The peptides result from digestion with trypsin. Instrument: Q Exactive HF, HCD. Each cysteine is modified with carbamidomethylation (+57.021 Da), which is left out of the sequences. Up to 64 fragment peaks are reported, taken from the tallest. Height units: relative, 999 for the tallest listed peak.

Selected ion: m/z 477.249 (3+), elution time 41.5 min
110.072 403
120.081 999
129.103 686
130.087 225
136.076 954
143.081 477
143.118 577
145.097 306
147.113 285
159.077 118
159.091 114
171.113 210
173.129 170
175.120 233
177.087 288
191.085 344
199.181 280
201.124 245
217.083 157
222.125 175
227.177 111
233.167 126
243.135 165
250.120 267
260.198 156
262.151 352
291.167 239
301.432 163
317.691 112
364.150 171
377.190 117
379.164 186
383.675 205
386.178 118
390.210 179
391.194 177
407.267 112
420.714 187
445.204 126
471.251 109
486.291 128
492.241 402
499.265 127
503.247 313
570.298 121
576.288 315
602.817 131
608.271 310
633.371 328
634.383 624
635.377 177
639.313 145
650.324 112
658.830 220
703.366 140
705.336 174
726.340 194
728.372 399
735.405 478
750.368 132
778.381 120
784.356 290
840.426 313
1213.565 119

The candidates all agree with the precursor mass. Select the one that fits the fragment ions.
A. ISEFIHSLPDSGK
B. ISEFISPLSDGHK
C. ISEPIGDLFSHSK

Answer A: ISEFIHSLPDSGK.

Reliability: almost certain
Peaks accounted for:
- y1, 147.113
- y3, 291.167
- y5, 503.247
- y7, 703.366
- y8, 840.426
- y8²⁺, 420.714
- y12²⁺, 658.830
- b2, 201.124
- b10²⁺, 570.298
- y1-H2O, 129.103
- y1-NH3, 130.087
- y12-NH3²⁺, 650.324
- a2, 173.129
- precursor-H2O³⁺, 471.251
- int(SEF), 364.150
- Imm-H, 110.072
- Imm-F, 120.081